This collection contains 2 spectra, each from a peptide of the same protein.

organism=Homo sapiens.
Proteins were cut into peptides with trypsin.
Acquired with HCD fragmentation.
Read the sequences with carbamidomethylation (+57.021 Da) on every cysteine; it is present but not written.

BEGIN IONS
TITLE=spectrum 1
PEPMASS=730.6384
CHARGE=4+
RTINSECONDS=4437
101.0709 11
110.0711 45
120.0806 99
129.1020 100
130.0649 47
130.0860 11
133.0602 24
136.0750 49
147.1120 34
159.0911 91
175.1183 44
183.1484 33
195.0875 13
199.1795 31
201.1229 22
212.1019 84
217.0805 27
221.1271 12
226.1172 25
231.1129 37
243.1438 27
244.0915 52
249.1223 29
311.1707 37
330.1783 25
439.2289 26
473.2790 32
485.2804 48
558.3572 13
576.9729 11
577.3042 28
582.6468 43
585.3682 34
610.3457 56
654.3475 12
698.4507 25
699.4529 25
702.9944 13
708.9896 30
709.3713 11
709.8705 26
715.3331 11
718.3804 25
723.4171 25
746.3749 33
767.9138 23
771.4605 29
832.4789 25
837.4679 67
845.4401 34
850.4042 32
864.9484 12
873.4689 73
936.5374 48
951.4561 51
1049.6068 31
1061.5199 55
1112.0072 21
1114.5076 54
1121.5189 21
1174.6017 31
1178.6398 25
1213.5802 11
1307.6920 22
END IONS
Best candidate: DQFNKLVTDLPNVQEEIVNIHNALR (99%)
Matched peaks: y1 at 175.1183, y4 at 473.2790, y5 at 610.3457, y6 at 723.4171, y7 at 837.4679, y8 at 936.5374, y9 at 1049.6068, y10 at 1178.6398, y11 at 1307.6920, y11²⁺ at 654.3475, y12²⁺ at 718.3804, y13²⁺ at 767.9138, y15²⁺ at 873.4689, y15³⁺ at 582.6468, b2 at 244.0915, b6 at 746.3749, b7 at 845.4401, b9 at 1061.5199, b10 at 1174.6017, y12-H2O²⁺ at 709.3713, y12-NH3²⁺ at 709.8705, y15-NH3²⁺ at 864.9484, internal VT at 201.1229, internal PN at 212.1019, internal TD at 217.0805, internal NK at 243.1438, internal PNV at 311.1707, internal PNVQ at 439.2289, immonium Q at 101.0709, immonium H at 110.0711, immonium F at 120.0806

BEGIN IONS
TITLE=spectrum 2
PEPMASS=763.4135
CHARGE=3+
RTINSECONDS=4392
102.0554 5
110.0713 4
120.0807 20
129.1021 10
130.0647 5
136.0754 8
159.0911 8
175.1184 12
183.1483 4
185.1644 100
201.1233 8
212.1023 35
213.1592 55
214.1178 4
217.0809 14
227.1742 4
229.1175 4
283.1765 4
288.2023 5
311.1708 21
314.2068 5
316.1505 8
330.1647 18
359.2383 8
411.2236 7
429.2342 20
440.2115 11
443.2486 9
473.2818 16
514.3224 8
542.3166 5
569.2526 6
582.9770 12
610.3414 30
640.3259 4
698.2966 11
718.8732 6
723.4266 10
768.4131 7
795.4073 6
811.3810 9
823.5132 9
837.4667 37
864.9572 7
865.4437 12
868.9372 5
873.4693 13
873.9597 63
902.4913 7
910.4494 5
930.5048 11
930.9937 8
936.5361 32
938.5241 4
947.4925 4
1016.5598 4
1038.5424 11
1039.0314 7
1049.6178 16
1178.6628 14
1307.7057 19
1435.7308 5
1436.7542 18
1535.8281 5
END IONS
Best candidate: LVTDLPNVQ[Deamidated]EEIVNIHNALR (99%)
Matched peaks: y1 at 175.1184, y2 at 288.2023, y3 at 359.2383, y4 at 473.2818, y5 at 610.3414, y6 at 723.4266, y7 at 837.4667, y8 at 936.5361, y9 at 1049.6178, y10 at 1178.6628, y11 at 1307.7057, y12 at 1436.7542, y12²⁺ at 718.8732, y13 at 1535.8281, y13²⁺ at 768.4131, y15²⁺ at 873.9597, y16²⁺ at 930.5048, y18²⁺ at 1038.5424, b2 at 213.1592, b3 at 314.2068, b4 at 429.2342, b5 at 542.3166, y15-H2O²⁺ at 864.9572, y15-NH3²⁺ at 865.4437, b4-H2O at 411.2236, a2 at 185.1644, a5 at 514.3224, internal VT at 201.1233, internal PN at 212.1023, internal NV at 214.1178, internal TD at 217.0809, internal DL at 229.1175, internal PNV at 311.1708, internal VTD at 316.1505, internal TDL at 330.1647, internal DLPN at 440.2115, internal PNVQ[Deamidated]E at 569.2526, internal PNVQ[Deamidated]EE at 698.2966, immonium E at 102.0554, immonium H at 110.0713

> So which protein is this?
Cysteine-rich secretory protein 1 (CRISP1, P54107).

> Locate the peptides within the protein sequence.
DQFNKLVTDLPNVQEEIVNIHNALR (28-52), LVTDLPNVQEEIVNIHNALR (33-52).

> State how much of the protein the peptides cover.
Covered residues: 25/249 (10%).